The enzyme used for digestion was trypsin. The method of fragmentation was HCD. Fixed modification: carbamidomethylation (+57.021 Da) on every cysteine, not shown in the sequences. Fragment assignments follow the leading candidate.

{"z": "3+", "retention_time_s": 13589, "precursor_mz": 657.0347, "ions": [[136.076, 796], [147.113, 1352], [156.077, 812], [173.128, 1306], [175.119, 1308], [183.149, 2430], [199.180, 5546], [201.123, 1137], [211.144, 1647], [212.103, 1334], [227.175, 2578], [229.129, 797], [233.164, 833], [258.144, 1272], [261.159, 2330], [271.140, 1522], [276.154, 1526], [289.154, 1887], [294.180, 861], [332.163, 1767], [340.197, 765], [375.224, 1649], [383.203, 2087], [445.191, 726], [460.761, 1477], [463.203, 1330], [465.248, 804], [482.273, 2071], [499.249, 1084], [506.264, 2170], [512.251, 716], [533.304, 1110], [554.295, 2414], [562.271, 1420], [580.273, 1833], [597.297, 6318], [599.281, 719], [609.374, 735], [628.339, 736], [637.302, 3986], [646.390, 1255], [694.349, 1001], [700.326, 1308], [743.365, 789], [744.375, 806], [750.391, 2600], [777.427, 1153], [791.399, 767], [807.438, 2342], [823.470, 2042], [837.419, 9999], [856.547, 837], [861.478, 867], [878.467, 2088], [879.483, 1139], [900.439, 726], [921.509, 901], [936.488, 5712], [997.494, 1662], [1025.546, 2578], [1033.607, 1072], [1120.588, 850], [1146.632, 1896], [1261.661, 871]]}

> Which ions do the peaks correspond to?
y1 at 147.113; y2-H2O at 258.144; y2 at 276.154; int(SLM) at 332.163; int(PNK) at 340.197; y3 at 375.224; b8 2+ at 460.761; int(SLMM) at 463.203; y4 at 506.264; int(PNKVD) at 554.295; b5 at 609.374; y5 at 637.302; y6 at 750.391; b7 at 823.470; y7 at 837.419; y8 at 936.488; b9 at 1033.607; y10 at 1146.632; y11 at 1261.661

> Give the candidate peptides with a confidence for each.
#1 [+43.0058]-ILPNKVDPLVSLMMVEK	0.98

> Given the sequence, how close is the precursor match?
Calculated m/z 657.0335 implies an error of +1.8 ppm.

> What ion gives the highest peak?
Ion y7 is the peak at m/z 837.419: the last 7 residues (SLMMVEK), charge 1+.

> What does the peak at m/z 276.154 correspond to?
The ion at m/z 276.154 is y2, corresponding to the last 2 residues (EK), charge 1+.

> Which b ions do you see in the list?
b5, b7, b8 and b9.